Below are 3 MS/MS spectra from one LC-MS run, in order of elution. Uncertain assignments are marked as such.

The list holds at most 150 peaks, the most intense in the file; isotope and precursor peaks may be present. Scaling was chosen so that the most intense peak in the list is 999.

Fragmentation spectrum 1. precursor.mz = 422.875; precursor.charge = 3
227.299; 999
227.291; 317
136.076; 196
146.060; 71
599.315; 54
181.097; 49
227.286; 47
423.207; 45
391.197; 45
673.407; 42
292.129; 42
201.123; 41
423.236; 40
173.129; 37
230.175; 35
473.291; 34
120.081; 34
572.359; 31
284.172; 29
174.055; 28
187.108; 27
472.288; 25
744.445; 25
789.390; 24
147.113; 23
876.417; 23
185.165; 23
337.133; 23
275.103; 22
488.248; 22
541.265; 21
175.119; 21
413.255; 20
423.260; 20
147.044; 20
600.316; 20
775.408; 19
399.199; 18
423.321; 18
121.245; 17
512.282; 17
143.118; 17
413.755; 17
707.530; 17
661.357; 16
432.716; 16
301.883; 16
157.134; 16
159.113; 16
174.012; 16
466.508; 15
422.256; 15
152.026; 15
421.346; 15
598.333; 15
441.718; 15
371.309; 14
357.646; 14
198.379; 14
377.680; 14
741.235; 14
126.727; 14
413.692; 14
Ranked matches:
  YQVSW(+3.99)SLDHK (moderate)
Ions assigned: 136.08: Imm-Y; 147.11: y(1); 275.10: b(2)-NH3; 284.17: y(2); 292.13: b(2); 391.20: b(3); 399.20: y(3); 488.25: y(8)++; 512.28: y(4); 599.32: y(5); 600.32: y(5) isotope; 789.39: y(6); 876.42: y(7)

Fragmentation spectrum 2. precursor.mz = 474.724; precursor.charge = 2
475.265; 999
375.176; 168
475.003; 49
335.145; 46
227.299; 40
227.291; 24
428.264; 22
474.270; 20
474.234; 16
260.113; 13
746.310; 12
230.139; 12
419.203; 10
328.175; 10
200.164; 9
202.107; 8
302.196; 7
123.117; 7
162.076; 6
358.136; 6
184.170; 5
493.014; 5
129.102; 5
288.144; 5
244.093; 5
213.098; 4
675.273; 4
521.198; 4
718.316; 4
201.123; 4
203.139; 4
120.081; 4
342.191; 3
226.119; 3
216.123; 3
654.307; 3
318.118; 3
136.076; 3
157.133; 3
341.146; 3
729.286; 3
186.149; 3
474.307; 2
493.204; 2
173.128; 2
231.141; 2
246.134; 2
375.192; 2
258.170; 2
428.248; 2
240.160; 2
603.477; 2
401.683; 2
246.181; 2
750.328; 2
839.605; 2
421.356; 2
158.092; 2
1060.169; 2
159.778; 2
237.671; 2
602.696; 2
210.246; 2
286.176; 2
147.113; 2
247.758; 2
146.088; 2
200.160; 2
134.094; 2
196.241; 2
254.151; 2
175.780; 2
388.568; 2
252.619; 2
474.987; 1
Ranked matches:
  DQNYPGAIA (low)
Ions assigned: 136.08: Imm-Y; 203.14: y(2); 244.09: b(2); 358.14: b(3); 428.25: y(5); 493.20: a(4); 521.20: b(4); 675.27: b(6); 718.32: a(7); 729.29: b(7)-NH3; 746.31: b(7)

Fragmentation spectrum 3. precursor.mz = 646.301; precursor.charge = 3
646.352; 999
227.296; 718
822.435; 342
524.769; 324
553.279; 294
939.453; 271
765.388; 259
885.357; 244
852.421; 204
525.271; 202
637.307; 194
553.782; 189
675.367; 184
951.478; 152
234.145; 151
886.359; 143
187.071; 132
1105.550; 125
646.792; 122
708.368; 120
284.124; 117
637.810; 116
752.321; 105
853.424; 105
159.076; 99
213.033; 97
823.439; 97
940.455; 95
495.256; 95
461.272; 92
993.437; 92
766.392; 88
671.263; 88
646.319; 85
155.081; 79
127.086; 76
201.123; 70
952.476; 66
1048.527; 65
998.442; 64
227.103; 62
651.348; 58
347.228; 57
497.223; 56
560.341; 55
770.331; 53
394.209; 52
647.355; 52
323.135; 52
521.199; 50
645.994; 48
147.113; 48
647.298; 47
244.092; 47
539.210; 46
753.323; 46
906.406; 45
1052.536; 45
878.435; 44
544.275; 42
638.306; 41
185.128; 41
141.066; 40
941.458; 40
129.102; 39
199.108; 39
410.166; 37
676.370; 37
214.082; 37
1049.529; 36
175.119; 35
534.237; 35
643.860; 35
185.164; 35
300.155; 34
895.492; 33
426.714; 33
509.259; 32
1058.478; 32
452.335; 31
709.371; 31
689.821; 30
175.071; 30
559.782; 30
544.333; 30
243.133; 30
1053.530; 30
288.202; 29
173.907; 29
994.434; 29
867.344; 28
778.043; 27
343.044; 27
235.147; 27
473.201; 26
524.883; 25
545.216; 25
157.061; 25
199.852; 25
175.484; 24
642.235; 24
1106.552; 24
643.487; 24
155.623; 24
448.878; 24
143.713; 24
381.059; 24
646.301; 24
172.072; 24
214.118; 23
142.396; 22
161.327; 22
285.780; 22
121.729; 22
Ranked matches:
  EPNSENVDISSGGGVTGW(+3.99)K (high)
Modifications: oxidation to kynurenine on W18 | Elemental formula: C80H125N23O33 | Cleavages seen: 12 of 18 | Protein's organism: Homo sapiens
Ions assigned: 129.10: y(1)-H2O; 147.11: y(1); 172.07: internal GGG; 199.11: a(2); 214.12: internal GGV; 227.10: b(2); 323.14: b(3)-H2O; 394.21: y(3); 410.17: b(4)-H2O; 426.71: y(9)++; 495.26: y(4); 539.21: b(5)-H2O; 646.30: precursor+++; 651.35: y(6); 671.26: b(6); 708.37: y(7); 709.37: y(7) isotope; 752.32: b(7)-H2O; 753.32: b(7)-H2O isotope; 765.39: y(8); 766.39: y(8) isotope; 770.33: b(7); 852.42: y(9); 853.42: y(9) isotope; 867.34: b(8)-H2O; 885.36: b(8); 886.36: b(8) isotope; 939.45: y(10); 940.46: y(10) isotope; 941.46: y(10) 2nd isotope; 998.44: b(9); 1052.54: y(11); 1053.53: y(11) isotope

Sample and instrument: Sampled organism(s): Homo sapiens. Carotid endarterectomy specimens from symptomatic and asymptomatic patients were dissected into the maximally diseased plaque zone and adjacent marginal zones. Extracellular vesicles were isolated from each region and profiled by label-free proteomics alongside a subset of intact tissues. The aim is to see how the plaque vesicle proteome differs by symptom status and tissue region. Proteins were proteolysed with trypsin. Run on Orbitrap Exploris 480, fragmented with HCD.